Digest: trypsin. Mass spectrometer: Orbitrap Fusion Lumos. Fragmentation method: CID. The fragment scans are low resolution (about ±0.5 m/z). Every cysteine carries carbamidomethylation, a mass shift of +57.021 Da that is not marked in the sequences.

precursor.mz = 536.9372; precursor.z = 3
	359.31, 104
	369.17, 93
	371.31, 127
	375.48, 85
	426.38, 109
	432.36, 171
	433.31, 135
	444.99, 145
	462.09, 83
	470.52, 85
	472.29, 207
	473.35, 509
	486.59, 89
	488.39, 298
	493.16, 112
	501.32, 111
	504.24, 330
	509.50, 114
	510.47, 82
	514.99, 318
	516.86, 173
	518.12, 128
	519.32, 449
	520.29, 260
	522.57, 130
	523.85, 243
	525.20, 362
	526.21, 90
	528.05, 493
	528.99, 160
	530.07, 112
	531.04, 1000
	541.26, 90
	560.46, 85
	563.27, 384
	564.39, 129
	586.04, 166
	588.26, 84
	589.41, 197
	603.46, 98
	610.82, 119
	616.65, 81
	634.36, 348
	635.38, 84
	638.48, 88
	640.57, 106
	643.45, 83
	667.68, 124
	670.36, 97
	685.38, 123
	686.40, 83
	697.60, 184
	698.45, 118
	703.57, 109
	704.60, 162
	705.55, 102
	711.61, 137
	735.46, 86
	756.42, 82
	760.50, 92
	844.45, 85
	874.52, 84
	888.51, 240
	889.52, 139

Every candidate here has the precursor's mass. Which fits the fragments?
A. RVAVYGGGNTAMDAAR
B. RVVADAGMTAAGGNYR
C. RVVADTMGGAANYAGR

A.

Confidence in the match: 0.99
Fragment annotation: {"parent-H2O+++": 531.04, "y5": 563.27, "y6": 634.36, "b11-H2O++": 514.99, "b10++": 488.39, "b11++": 523.85, "b5 or b12++": 589.41, "y4": 432.36, "y5 M+1": 564.39, "b4": 426.38, "b7": 703.57, "b8": 760.50, "y7": 735.46, "y6 M+1": 635.38, "b9": 874.52}